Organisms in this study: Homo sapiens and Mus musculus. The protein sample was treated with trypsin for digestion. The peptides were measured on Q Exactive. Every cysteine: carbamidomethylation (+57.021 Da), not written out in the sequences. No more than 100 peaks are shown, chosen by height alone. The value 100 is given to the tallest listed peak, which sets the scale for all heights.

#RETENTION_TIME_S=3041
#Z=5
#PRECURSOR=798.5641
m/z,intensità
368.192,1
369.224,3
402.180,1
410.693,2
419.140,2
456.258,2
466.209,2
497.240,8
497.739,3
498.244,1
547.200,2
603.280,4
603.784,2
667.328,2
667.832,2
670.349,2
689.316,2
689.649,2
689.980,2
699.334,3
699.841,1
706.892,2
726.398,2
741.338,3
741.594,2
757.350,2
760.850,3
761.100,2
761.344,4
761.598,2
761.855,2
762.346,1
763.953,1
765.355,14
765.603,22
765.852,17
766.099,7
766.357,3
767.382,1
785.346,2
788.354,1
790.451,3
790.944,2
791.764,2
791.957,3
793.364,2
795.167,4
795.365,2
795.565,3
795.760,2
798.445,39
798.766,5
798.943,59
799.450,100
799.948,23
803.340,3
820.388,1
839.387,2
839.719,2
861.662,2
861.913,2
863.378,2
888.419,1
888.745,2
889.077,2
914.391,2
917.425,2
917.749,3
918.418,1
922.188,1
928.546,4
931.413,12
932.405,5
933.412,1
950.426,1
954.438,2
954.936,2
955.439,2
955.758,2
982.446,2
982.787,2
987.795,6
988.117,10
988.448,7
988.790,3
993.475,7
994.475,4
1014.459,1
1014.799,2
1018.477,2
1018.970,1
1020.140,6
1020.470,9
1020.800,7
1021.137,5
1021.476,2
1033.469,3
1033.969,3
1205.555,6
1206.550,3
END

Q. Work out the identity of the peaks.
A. 369.224 y3 +PPR, 456.258 y4 +S, 767.382 y7 +SSH, 993.475 y9 +PE, 497.240 y9^2, 1205.555 y11 +PD, 603.280 y11^2, 667.328 y12^2 +K, 1018.477 y19^2, 839.387 y23^3, 888.419 y24^3 +F, 917.425 y25^3 +S, 987.795 y27^3 +PN, 1020.140 y28^3 +P, 419.140 b4, 547.200 b5 +Q, 402.180 b7^2 +KQ, 931.413 b8 +Q, 466.209 b8^2, 785.346 b7-H2O, 914.391 b8-NH3, 795.167 parent-NH3^5, 497.739 y9^2 isotope, 498.244 y9^2 2nd isotope, 603.784 y11^2 isotope, 667.832 y12^2 isotope, 795.365 parent-NH3^5 isotope, 795.565 parent-NH3^5 2nd isotope, 795.760 parent-NH3^5 3rd isotope, 839.719 y23^3 isotope, 994.475 y9 isotope, 1018.970 y19^2 isotope, 1020.470 y28^3 isotope, 1020.800 y28^3 2nd isotope, 1021.137 y28^3 3rd isotope, 1206.550 y11 isotope

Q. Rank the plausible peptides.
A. SSDEQKQQPPNSFSQQHSETQGAEKPDPESSHSPPR
Estimated confidence: 99%
Alternative assignments: none in contention

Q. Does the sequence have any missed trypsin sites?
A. The number of missed sites is 1: after K6.